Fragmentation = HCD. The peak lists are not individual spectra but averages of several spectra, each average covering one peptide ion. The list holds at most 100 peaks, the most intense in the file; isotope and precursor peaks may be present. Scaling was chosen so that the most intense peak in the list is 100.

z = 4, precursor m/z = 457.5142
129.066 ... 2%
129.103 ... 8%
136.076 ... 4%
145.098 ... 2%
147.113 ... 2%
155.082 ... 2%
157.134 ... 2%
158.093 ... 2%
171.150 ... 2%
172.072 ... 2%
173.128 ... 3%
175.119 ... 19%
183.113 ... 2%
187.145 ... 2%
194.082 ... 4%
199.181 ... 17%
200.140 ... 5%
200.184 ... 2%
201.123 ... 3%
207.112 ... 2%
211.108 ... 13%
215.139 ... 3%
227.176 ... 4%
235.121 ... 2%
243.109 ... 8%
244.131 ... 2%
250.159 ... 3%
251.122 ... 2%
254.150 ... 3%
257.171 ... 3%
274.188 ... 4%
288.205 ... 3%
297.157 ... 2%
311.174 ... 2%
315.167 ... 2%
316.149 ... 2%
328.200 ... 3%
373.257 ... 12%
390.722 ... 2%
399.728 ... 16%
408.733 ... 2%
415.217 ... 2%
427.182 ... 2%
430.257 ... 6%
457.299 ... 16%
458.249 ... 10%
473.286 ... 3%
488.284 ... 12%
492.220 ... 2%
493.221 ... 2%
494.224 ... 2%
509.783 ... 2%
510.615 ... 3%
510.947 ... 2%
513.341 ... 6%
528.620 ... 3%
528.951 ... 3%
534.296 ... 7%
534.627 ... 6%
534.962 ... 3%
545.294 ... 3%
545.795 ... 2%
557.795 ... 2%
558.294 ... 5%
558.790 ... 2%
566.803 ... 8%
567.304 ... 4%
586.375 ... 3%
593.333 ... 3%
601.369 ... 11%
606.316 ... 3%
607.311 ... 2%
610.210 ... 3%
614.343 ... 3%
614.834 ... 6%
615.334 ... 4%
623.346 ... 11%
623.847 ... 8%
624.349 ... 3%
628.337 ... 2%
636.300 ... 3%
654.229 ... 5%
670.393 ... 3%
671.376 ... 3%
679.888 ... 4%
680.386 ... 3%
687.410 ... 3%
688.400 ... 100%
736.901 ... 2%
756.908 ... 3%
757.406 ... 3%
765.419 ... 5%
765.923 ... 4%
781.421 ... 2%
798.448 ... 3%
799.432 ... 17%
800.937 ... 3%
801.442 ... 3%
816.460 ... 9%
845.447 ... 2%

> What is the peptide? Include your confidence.
IIAGNIINFSREPARR - confident, 99%

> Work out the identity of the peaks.
175.119 y_1; 199.181 a_2; 488.284 internal-IINF; 623.346 y_10++; 243.109 internal-AGN; 566.803 y_9++; 623.847 y_10++ isotope; 534.296 y_14+++; 534.627 y_14+++ isotope; 614.834 y_10-NH3++; 558.294 y_9-NH3++; 765.419 y_13++; 765.923 y_13++ isotope; 227.176 b_2; 567.304 y_9++ isotope; 615.334 y_10-NH3++ isotope; 679.888 y_11++; 510.615 y_13+++; 534.962 y_14+++ 2nd isotope; 671.376 y_11-NH3++; 624.349 y_10++ 2nd isotope; 250.159 y_4++; 757.406 y_13-NH3++ isotope; 800.937 y_14++; 680.386 y_11++ isotope; 801.442 y_14++ isotope; 614.343 y_10-H2O++; 756.908 y_13-NH3++; 510.947 y_13+++ isotope; 509.783 y_8++; 557.795 y_9-H2O++; 558.790 y_9-NH3++ isotope; 158.093 y_1-NH3; 200.184 a_2 isotope

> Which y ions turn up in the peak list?
y1, y4, y8, y9, y10, y11, y13 and y14.

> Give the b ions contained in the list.
b2.

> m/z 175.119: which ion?
Assignment for m/z 175.119: y_1, i.e. the last residue (R), charge 1+.